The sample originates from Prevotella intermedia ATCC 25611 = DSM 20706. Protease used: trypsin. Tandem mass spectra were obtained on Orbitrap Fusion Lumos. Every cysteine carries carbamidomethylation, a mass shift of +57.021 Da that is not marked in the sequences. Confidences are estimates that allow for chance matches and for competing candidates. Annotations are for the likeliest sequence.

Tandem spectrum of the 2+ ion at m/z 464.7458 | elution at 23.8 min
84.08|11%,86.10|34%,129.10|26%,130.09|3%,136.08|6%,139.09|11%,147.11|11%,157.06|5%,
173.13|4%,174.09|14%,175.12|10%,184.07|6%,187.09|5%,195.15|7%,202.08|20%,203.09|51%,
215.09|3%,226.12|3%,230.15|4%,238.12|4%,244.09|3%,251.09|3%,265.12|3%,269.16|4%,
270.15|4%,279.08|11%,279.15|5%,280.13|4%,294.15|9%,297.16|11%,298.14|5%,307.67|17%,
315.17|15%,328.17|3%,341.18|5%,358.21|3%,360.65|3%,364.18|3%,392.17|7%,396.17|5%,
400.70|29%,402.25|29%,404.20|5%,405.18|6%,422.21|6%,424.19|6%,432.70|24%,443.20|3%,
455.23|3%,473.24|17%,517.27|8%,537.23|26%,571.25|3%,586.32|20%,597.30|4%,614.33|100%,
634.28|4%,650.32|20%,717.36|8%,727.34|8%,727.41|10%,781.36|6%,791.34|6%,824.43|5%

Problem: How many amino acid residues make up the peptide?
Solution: Number of residues: 8.

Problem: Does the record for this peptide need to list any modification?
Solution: None to report.

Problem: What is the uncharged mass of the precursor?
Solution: From (m/z − 1.00728) × 2 we get 927.477 Da.

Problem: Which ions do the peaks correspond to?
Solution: y1 = 175.12, y3 = 402.25, y4 = 517.27, y5 = 614.33, y5++ = 307.67, y6 = 727.41, b2 = 202.08, b3 = 315.17, y5-NH3 = 597.30, b2-H2O = 184.07, b3-H2O = 297.16, b3-NH3 = 298.14, a2 = 174.09, imm(L/I) = 86.10

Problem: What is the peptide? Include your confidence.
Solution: NSLPDVQR, probability 0.99

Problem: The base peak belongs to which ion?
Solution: Peak m/z 614.33 -> y5: the last 5 residues (PDVQR), charge 1+.

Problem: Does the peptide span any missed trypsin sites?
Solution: None.